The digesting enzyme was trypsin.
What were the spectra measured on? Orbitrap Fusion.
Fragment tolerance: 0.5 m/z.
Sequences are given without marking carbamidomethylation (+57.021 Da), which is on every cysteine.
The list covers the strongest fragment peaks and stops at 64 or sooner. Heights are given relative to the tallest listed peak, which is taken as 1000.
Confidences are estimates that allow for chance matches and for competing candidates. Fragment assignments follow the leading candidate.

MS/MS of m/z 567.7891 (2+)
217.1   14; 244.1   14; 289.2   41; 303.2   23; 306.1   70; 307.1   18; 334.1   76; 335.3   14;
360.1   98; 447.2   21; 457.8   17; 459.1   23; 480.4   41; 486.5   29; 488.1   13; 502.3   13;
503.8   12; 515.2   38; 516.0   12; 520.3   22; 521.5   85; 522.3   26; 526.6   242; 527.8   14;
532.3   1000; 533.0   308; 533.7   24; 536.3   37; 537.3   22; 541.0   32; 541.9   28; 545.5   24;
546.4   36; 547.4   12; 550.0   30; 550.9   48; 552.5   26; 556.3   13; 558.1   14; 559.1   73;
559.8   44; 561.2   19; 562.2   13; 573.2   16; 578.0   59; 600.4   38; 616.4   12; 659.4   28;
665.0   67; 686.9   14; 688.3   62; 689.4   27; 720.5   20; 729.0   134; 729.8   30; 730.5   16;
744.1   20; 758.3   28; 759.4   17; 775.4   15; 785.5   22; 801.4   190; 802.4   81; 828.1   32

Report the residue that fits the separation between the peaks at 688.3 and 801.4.
The gap amounts to 113.1; the matching residue is leucine or isoleucine (L/I) at residue mass 113.1.

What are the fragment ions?
303.2 -> y3, 360.1 -> y4, 688.3 -> y7, 801.4 -> y8, 334.1 -> b2, 447.2 -> b3, 659.4 -> b5-NH3, 758.3 -> b6-NH3, 306.1 -> a2, 689.4 -> y7 M+1, 759.4 -> b6-NH3 M+1, 802.4 -> y8 M+1

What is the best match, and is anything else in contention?
WFLDNVGGAR (confident, 99%)

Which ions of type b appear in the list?
b2 and b3.

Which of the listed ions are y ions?
y3, y4, y7 and y8.

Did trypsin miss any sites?
Zero.

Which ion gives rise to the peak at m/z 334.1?
The identity of the m/z 334.1 peak is b2: the first 2 residues (WF), charge 1+.